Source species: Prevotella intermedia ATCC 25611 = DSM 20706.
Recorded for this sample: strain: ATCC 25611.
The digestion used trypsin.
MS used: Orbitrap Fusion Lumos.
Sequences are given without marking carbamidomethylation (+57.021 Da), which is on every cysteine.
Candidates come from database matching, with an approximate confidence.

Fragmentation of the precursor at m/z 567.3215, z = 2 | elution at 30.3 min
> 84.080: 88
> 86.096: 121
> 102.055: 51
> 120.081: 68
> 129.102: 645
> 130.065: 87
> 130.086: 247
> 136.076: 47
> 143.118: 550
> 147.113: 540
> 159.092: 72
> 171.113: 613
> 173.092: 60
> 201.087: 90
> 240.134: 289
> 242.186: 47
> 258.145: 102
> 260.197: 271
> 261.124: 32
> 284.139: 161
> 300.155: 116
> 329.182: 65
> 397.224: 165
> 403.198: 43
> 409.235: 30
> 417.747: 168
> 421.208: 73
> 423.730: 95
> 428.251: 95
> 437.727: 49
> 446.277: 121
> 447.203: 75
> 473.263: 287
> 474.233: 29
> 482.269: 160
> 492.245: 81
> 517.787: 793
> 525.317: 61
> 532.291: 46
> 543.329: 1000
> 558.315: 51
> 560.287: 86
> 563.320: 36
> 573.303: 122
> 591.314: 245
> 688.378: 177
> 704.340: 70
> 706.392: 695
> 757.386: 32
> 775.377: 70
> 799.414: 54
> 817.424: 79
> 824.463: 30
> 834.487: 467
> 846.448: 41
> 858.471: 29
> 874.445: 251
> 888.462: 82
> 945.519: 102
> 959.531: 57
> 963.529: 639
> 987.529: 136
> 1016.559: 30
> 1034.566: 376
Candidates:
1) VAEKYPWLK (firm, 99%)
Formula: C56H84N12O13
Precursor error: +0.3 ppm
Cleavages seen: 8 of 8
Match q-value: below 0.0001
Annotated peaks:
147.113,y1
260.197,y2
446.277,y3
543.329,y4
706.392,y5
834.487,y6
417.747,y6²⁺
963.529,y7
482.269,y7²⁺
1034.566,y8
517.787,y8²⁺
171.113,b2
300.155,b3
428.251,b4
591.314,b5
874.445,b7
437.727,b7²⁺
987.529,b8
129.102,y1-H2O
130.086,y1-NH3
242.186,y2-H2O
525.317,y4-H2O
409.235,y6-NH3²⁺
945.519,y7-H2O
473.263,y7-H2O²⁺
1016.559,y8-H2O
573.303,b5-H2O
143.118,a2
563.320,a5
846.448,a7
959.531,a8
558.315,p-H2O²⁺
173.092,int. AE-CO
201.087,int. AE
240.134,int. EK-H2O
258.145,int. EK
261.124,int. YP
284.139,int. PW
329.182,int. AEK
397.224,int. PWL
403.198,int. EKY-H2O
421.208,int. EKY
447.203,int. YPW
492.245,int. AEKY
560.287,int. YPWL
84.080,Imm-K-NH3
86.096,Imm-L/I
102.055,Imm-E
136.076,Imm-Y
159.092,Imm-W